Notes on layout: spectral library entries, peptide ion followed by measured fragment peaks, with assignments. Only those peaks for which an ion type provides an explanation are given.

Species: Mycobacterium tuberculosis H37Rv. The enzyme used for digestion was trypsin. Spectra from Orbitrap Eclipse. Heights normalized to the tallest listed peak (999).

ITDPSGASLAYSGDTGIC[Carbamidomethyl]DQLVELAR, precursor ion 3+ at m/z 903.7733
136.075 104 Y immonium
175.118 141 y1
187.144 41 a2
246.156 143 y2
276.064 45 internal-C[Carbamidomethyl]D
312.155 52 b3-H2O
313.151 93 internal-PSGA
330.167 39 b3
359.240 168 y3
361.137 35 internal-SGDT
404.124 90 internal-C[Carbamidomethyl]DQ
423.149 35 internal-YSGD
488.283 454 y4
513.264 57 internal-PSGASL
517.208 35 internal-IC[Carbamidomethyl]DQ
543.767 40 y9-NH3²⁺
552.281 50 y9²⁺
587.352 391 y5
624.298 31 b7-H2O
642.309 134 b7
700.435 211 y6
711.333 65 b8-H2O
729.344 115 b8
765.358 36 y14-NH3²⁺
811.471 50 y7-NH3
817.402 48 y15²⁺
824.415 84 b9-H2O
828.495 221 y7
842.424 110 b9
895.450 62 b10-H2O
913.462 178 b10
943.519 348 y8
1076.529 120 b11
1086.525 48 y9-NH3
1103.550 999 y9
1163.545 32 b12
1216.628 140 y10
1273.654 251 y11
1374.697 61 y12
1493.684 43 b16
Probability: 99%

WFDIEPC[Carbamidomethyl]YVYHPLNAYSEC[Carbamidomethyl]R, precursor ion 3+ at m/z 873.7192
110.071 86 H immonium
120.081 157 F immonium
136.076 72 Y immonium
159.091 355 W immonium
175.119 111 y1
306.161 378 a2
334.156 121 b2
335.153 137 y2
421.154 181 internal-PC[Carbamidomethyl]Y
449.183 266 b3
520.226 229 internal-PC[Carbamidomethyl]YV
551.218 56 y4
714.286 78 y5
820.342 164 internal-PC[Carbamidomethyl]YVYH
899.373 133 y7
964.930 337 y15²⁺
1012.445 83 y8
1020.945 300 y16-NH3²⁺
1109.505 999 y9
1246.567 284 y10
1247.569 339 y10 isotope
1409.607 143 y11
Probability: 99%